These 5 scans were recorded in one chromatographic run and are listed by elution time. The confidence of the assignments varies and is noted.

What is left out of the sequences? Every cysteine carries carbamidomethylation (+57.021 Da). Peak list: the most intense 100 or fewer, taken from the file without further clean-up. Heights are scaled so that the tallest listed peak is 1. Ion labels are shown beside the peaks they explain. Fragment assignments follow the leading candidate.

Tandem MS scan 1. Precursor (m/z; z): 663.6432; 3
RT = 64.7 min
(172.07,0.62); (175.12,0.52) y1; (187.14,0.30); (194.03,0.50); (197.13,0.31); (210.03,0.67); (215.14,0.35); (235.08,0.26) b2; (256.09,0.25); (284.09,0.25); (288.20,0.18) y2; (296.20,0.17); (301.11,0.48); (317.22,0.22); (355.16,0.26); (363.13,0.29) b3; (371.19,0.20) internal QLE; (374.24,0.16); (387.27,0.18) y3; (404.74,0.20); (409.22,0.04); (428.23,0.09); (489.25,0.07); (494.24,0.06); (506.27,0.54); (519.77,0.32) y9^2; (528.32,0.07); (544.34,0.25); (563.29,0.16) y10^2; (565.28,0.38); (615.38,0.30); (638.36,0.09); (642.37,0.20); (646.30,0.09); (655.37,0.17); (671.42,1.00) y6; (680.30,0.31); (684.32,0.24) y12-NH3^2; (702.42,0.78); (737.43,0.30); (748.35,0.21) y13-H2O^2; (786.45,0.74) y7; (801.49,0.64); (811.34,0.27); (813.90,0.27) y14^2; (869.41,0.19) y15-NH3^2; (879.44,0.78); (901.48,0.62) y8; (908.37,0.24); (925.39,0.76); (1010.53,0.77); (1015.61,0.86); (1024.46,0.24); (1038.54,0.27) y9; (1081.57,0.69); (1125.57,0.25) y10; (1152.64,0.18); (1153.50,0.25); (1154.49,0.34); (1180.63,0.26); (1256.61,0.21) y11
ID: M[Oxidation]SQLEQMSHDN[Deamidated]GNLVLR
ID confidence: fairly confident
Alternatives: none found
Protein's organism: Salmo salar

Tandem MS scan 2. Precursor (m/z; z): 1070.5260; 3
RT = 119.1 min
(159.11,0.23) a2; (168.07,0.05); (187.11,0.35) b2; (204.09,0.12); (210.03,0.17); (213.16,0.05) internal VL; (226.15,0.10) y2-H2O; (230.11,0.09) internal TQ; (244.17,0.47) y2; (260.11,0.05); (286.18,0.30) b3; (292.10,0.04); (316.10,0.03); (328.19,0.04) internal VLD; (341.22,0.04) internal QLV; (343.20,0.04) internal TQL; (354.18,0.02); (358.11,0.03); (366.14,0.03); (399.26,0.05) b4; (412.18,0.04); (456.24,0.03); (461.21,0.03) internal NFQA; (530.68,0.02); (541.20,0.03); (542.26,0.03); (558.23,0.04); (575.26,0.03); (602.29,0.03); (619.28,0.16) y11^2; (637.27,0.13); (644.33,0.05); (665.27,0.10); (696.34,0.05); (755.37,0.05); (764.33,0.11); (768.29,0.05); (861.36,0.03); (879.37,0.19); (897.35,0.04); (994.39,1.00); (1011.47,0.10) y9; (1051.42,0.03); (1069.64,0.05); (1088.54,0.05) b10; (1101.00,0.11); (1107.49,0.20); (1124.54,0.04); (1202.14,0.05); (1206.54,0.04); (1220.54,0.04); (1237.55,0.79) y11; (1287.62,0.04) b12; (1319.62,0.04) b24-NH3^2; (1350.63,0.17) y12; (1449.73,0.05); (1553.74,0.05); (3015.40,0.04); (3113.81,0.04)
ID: SVVLDQANNFQAMTQLVIPEGDHFVD[Dehydrated]DPK
ID confidence: doubtful
Alternatives: SVVLDQANNFQAMTQLVIPEGDHFVDD[Dehydrated]PK [doubtful]; SVVLDQANNFQAMTQLVIPEGD[Dehydrated]HFVDDPK [doubtful]
Positional isomers that this scan does not fully resolve.

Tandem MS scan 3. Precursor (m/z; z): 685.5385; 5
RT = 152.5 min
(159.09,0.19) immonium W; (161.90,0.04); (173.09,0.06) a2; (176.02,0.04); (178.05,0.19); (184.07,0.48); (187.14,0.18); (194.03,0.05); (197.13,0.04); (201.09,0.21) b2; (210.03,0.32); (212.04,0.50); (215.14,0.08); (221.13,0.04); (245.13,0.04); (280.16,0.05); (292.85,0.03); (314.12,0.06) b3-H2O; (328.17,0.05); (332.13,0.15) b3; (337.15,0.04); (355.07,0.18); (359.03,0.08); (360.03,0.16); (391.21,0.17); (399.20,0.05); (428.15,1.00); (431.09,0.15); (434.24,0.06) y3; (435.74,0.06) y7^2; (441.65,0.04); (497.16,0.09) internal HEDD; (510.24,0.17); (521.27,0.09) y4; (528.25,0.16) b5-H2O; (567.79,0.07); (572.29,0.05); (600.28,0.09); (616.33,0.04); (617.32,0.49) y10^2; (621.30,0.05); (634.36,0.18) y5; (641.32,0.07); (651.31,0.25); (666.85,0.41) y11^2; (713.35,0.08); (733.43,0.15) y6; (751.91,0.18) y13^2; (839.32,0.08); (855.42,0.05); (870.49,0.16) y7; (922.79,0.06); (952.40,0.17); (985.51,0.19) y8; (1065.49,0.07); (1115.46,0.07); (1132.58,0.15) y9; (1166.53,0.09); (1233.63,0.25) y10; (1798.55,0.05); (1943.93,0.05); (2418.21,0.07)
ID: EAMLTILNDLHEDDYFGIVTFDHVISTWK as its M+1 isotope
ID confidence: fairly confident
Alternatives: none found
Protein's organism: Salmo salar

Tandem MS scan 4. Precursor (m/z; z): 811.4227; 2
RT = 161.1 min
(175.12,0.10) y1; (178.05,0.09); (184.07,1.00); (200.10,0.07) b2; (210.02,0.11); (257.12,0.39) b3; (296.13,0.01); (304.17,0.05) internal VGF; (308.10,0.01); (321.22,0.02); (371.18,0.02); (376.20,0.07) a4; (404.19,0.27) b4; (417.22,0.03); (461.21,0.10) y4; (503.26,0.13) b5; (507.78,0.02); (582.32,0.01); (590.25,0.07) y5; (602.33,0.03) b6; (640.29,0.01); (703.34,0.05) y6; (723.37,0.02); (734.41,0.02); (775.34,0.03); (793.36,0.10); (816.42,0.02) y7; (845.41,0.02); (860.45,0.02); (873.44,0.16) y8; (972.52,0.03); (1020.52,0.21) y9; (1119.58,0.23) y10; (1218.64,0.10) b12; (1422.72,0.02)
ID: [Carbamyl]-GVGFVVFGLIEGNDR
ID confidence: fairly confident
Alternatives: none found
Protein's organism: Salmo salar

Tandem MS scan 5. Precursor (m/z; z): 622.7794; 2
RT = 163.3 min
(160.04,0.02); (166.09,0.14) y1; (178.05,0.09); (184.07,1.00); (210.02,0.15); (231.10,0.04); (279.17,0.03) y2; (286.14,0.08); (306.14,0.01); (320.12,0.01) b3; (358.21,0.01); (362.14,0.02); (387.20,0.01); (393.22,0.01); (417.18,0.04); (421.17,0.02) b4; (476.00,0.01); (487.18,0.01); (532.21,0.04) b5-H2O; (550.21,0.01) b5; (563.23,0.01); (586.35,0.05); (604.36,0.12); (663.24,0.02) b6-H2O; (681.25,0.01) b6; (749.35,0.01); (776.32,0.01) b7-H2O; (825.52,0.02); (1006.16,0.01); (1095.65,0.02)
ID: DGFTEMLGDLF
ID confidence: fairly confident
Alternatives: none found

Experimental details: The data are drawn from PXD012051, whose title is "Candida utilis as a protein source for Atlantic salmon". Organism(s): Salmo salar. Sample conditions: material: blood plasma. The digest was prepared with trypsin. Which instrument? Q Exactive.